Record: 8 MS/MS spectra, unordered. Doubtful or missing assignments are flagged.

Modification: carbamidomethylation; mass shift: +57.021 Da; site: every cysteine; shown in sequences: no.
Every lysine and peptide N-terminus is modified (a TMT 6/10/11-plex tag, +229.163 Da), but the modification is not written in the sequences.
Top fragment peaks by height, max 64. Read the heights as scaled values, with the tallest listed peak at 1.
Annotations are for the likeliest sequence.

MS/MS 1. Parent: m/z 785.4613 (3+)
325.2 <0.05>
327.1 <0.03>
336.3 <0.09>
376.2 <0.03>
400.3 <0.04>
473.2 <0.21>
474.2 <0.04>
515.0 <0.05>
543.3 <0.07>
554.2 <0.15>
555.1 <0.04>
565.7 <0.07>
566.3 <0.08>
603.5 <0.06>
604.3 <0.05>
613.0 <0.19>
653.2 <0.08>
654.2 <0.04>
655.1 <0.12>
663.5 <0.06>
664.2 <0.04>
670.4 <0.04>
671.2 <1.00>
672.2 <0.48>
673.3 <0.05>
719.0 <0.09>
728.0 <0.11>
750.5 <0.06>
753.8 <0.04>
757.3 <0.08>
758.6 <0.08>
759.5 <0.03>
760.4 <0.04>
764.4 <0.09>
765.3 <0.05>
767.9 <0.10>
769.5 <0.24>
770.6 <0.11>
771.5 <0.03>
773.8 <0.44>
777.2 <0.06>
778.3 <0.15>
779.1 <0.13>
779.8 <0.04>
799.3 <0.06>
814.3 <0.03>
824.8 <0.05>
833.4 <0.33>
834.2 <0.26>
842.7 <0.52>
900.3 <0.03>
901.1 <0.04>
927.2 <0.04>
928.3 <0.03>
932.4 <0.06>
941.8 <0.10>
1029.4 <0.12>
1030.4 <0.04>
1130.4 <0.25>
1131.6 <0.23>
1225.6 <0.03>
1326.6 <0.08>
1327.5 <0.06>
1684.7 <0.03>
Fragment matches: y4 (671.2), b14 2+ (842.7), y4 iso1 (672.2), b14-H2O 2+ (833.4), b9 (1130.4), b13-H2O 2+ (769.5), y2 (473.2), y9 2+ (613.0), b13 2+ (778.3), b8 (1029.4), b12 2+ (728.0), b16 2+ (941.8), y4 2+ (336.3), b12-H2O 2+ or y11-NH3 2+ (719.0), y4-H2O (653.2), b5 (757.3), b11 (1326.6), b9 2+ (566.3), b3 (543.3), b11 iso1 (1327.5), b16-H2O 2+ (932.4), b8 iso1 (1030.4), y5 2+ (400.3), y2 iso1 (474.2), b6 (814.3), y1 (376.2), y6 (900.3)
Candidate sequences:
1. TLVTLGSQTPVQTQPTPK (0.99)
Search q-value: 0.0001 | Residues the ladder does not order: T1-V3, T4-L5, S7-Q8, P10-V11, P15-T16

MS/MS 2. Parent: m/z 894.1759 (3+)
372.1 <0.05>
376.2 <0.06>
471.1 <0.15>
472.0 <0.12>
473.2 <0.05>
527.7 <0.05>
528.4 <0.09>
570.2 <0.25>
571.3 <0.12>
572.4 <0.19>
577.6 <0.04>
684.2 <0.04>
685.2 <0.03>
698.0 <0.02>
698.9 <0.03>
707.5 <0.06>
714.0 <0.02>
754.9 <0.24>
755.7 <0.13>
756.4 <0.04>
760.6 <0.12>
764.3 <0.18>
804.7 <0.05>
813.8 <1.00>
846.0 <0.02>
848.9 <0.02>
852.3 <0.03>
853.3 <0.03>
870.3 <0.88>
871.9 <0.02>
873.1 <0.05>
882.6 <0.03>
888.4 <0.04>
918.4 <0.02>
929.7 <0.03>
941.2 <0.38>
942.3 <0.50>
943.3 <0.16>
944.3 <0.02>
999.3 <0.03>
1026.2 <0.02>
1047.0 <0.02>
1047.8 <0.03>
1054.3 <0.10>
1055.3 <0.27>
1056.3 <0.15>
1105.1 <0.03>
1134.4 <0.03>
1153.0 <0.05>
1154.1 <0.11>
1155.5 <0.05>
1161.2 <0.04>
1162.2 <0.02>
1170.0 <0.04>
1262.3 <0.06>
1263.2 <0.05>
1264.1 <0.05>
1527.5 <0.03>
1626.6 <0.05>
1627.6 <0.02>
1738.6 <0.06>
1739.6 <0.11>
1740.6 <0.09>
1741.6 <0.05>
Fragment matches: b15 2+ (1055.3), y3 (572.4), y10 2+ or b12-H2O 2+ (760.6), y15 2+ (1054.3), y1 (376.2), y12-H2O 2+ (873.1), b17 2+ (1153.0), parent-H2O 3+ (888.4), y16 2+ (1134.4), b6 (918.4)
Candidate sequences:
1. LACCALQDAFSATLKPVK (0.90)
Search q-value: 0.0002 | Residues the ladder does not order: L1-A2, C4-L6, Q7-K15, P16-V17

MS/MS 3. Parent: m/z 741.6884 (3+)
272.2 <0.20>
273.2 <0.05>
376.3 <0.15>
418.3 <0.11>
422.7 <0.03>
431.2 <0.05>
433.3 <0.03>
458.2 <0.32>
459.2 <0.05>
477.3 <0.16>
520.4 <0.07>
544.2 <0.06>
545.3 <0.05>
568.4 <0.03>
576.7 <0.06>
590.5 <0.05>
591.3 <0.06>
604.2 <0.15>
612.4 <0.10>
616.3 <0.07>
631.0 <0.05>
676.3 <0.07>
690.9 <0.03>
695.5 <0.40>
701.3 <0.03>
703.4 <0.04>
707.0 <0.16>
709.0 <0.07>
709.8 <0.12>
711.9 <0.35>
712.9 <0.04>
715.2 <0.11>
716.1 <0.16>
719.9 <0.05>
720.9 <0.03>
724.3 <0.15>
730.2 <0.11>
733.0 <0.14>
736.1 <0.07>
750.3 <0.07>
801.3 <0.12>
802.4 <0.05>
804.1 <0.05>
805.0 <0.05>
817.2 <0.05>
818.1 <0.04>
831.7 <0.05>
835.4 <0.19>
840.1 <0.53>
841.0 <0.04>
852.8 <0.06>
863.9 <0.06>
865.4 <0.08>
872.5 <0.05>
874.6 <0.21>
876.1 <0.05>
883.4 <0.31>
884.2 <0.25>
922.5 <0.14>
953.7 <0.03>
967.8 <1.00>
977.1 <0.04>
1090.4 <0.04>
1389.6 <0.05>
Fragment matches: b16-H2O 2+ (967.8), b14 2+ (840.1), b11 2+ (711.9), y3 (458.2), b15 2+ (883.4), b15-H2O 2+ (874.6), y2 (272.2), y13 2+ (716.1), y13-H2O 2+ (707.0), b6 (922.5), y7 (801.3), b9 2+ (612.4), b10 2+ (676.3), y5 (616.3), y3 iso1 (459.2), y8 (872.5), y7 iso1 (802.4)
Candidate sequences:
1. AFTDEETEAQAGQASWPR (0.90)
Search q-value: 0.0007 | Residues the ladder does not order: A1-E5, T7-A9, G12-Q13, P17-R18

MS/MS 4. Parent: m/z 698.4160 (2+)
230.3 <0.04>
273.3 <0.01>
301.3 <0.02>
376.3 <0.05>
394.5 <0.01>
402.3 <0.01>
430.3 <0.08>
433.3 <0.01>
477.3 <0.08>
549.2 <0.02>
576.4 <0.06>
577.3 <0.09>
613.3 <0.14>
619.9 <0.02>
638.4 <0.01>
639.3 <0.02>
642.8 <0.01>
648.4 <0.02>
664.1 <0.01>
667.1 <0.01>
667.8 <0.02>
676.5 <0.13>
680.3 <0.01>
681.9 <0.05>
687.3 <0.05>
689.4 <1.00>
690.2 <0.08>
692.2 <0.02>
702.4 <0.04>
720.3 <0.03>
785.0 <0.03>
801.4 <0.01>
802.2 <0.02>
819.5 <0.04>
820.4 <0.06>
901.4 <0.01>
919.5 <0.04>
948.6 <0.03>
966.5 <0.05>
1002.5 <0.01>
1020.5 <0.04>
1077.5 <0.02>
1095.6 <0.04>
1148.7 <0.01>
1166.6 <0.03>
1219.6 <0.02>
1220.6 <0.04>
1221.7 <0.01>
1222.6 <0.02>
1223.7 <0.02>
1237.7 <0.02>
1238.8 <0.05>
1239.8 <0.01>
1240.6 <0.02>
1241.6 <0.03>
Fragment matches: parent-H2O 2+ (689.4), b2 (430.3), y1 (376.3), y7 (966.5), b8 (1020.5), y7-H2O (948.6)
Candidate sequences:
1. SIGLAYEGK (0.45)
2. SELFNVTK (0.15)

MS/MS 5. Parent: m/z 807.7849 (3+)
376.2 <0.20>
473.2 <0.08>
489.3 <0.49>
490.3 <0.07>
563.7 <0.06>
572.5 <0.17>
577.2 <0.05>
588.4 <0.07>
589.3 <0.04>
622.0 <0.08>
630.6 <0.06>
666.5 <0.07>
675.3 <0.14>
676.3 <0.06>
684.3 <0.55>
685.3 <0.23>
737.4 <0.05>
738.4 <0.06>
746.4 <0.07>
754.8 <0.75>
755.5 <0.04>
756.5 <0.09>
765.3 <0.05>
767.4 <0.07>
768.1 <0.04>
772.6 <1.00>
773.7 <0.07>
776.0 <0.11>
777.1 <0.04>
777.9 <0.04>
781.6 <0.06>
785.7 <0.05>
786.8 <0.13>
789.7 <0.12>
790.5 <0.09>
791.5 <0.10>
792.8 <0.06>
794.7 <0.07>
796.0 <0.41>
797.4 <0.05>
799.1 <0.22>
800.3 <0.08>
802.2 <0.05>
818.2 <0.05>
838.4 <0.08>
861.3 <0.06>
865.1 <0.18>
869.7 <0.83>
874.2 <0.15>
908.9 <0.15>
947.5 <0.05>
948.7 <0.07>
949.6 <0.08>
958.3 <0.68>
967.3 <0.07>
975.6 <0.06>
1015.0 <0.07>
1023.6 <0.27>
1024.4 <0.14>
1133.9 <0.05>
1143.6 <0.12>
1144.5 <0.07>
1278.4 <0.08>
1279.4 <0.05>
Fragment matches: y13 2+ (772.6), y15 2+ (869.7), b8-NH3 or b18-H2O 2+ (958.3), b5 (684.3), y2 (489.3), b19 2+ (1023.6), b5 iso1 (685.3), y1 (376.2), b16-H2O 2+ (865.1), y9 2+ (572.5), b17-H2O 2+ or b17-NH3 2+ (908.9), b16 2+ (874.2), y4 (675.3), y9 (1143.6), b3 (473.2), b15 2+ (838.4), y5 (746.4), y2 iso1 (490.3), y9 iso1 (1144.5), y3 (588.4), y4 iso1 (676.3), y7 (947.5)
Candidate sequences:
1. AATPNPPPDSTPVNSASVLK (0.99)
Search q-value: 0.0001 | Residues the ladder does not order: A1-T3, P4-N5, P8-T11, P12-V13, N14-S15

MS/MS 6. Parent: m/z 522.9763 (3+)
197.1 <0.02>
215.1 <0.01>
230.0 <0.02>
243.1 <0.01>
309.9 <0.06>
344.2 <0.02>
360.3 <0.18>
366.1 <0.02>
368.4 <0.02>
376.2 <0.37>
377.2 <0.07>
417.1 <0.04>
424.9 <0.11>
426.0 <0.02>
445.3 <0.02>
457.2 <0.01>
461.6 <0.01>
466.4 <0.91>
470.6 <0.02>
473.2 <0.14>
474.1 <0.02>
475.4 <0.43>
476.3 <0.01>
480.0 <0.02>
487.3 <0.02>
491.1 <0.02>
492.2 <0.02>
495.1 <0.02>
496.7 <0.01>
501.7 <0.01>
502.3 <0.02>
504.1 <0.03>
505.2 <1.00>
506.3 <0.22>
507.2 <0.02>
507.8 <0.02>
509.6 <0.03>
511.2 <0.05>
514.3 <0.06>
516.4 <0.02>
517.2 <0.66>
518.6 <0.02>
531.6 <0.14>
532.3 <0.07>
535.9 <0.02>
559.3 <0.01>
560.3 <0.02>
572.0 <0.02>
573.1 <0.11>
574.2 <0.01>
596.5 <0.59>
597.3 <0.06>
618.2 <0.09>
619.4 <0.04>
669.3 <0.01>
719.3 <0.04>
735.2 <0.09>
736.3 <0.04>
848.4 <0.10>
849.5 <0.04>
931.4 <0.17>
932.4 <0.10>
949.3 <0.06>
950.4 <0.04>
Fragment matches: y2 (505.2), b6-H2O 2+ (466.4), parent-H2O 3+ (517.2), b8 2+ (596.5), b6 2+ (475.4), y1 (376.2), y2 iso1 (506.3), y4 2+ (360.3), b6-H2O (931.4), b7 2+ (531.6), b5 2+ (424.9), b5 (848.4), b6-H2O iso1 (932.4), y3 (618.2), b4 (735.2), y1 iso1 (377.2), b6 (949.3), y4 (719.3), b5 iso1 (849.5), b6 iso1 (950.4), b4 iso1 (736.3), b1 (344.2)
Candidate sequences:
1. NDLYLTLEK (0.99)
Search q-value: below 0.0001 | Residues the ladder does not order: D2-Y4

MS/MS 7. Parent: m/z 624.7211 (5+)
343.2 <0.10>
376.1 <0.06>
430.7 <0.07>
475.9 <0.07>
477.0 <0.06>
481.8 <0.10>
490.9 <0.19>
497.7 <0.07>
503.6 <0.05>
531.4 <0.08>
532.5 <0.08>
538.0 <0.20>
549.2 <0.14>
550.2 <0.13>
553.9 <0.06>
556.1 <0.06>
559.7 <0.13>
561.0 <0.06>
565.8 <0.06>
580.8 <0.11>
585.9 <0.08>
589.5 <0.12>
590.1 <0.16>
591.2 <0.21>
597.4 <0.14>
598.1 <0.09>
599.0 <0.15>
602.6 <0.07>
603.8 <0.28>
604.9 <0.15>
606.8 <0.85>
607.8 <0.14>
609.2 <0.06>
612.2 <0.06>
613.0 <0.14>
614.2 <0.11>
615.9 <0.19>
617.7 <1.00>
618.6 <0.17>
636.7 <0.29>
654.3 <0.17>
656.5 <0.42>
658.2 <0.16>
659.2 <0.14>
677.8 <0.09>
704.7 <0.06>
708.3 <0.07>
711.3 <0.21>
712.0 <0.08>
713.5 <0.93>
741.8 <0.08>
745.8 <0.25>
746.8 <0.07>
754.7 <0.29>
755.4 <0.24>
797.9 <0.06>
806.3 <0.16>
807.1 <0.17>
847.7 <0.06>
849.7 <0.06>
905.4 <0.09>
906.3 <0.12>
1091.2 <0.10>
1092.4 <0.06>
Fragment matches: y12 2+ (713.5), y10 2+ (606.8), y11 2+ (656.5), b11 2+ (711.3), b6 2+ (490.9), b9 2+ (654.3), b8 2+ (590.1), y13 2+ (806.3), b14 2+ (905.4)
Candidate sequences:
1. NVHLWTPTEGGSWNVDQRPFVGHTR (0.90)
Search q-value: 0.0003 | Residues the ladder does not order: N1-T6, P7-T8, D16-R25

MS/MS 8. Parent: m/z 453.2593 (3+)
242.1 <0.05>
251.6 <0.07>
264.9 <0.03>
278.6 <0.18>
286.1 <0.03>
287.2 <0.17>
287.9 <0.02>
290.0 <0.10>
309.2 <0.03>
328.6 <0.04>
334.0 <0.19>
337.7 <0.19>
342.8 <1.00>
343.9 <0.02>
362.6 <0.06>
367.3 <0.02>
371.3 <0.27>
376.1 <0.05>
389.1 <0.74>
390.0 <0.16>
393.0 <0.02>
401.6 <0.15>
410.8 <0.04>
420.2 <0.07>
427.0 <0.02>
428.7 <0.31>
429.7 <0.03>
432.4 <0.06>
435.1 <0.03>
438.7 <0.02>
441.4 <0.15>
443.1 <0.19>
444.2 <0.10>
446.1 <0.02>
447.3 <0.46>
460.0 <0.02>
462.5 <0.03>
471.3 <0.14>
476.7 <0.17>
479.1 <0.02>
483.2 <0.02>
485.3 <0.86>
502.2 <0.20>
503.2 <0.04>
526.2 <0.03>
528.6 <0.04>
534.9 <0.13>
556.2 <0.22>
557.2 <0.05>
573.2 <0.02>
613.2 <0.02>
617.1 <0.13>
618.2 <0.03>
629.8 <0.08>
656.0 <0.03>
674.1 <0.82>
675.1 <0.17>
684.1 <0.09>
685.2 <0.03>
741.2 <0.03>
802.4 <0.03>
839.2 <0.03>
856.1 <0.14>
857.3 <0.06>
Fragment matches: b4 2+ (342.8), b7 2+ (485.3), y6 (674.1), y3 (389.1), parent-H2O 3+ (447.3), b6 2+ (428.7), b5 2+ (371.3), b3 (556.2), y4 (502.2), b2 (443.1), y6 2+ (337.7), y6 iso1 (675.1), y3 iso1 (390.0), y7 2+ (401.6), b6 (856.1), y5 (617.1), b8 2+ (534.9), y2 (290.0), b4 (684.1), b6 iso1 (857.3), b3 iso1 (557.2), y4 iso1 (503.2), b4 iso1 (685.2), y7 (802.4), y5 2+ (309.2), y5 iso1 (618.2), b5 (741.2)
Candidate sequences:
1. VNLQGDIVDR (0.99)
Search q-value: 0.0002 | Residues the ladder does not order: V1-N2, D9-R10

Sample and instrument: Source species: Mus musculus. Lysates acetone precipitated, reduced, alkylated, trypsin digested, TMT labelled and mixed, high pH reversed-phase fractionated into 24 concatenated fractions; nanoLC C18 on Orbitrap Fusion Lumos in SPS-MS3 mode. Proteins were digested with trypsin. Tandem mass spectra were obtained by CID. Low-resolution MS/MS; allow 0.5 m/z on fragment masses.